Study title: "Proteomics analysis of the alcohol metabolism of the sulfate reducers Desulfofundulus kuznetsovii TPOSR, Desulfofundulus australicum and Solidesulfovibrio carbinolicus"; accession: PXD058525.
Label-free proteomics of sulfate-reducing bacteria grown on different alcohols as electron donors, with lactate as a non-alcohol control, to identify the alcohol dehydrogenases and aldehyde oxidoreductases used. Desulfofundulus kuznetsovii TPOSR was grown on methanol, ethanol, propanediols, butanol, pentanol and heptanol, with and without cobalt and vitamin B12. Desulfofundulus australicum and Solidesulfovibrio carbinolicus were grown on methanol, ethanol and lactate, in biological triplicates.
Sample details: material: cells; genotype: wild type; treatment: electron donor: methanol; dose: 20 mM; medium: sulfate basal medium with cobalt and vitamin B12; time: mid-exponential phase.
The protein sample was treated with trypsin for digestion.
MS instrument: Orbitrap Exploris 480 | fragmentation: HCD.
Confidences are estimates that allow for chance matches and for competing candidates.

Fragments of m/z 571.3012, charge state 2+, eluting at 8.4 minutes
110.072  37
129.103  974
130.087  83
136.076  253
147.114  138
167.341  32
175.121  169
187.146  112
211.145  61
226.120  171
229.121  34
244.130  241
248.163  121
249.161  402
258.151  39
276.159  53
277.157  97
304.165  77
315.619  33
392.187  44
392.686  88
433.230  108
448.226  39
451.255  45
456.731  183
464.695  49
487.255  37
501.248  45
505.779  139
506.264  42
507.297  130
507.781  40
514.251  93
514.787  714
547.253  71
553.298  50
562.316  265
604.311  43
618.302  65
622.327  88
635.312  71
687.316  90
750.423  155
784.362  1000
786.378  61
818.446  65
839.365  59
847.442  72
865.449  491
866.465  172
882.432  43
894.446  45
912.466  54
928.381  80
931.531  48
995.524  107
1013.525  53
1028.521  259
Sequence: LYDKDKMTK [99%]
Molecular formula: C50H84N12O16S; Backbone bonds with an ion: 7 of 8; Observed mass: 1140.588 Da; Residues whose order the peaks leave open: K6-M7
Fragment ions:
mz,ion
147.114,y1+
248.163,y2+
507.297,y4+
622.327,y5+
750.423,y6+
865.449,y7+
433.230,y7++
1028.521,y8+
277.157,b2+
392.187,b3+
635.312,b5+
894.446,b7+
129.103,y1-H2O+
130.087,y1-NH3+
604.311,y5-H2O+
847.442,y7-H2O+
249.161,a2+
487.255,int(DKDK)
136.076,imm. Y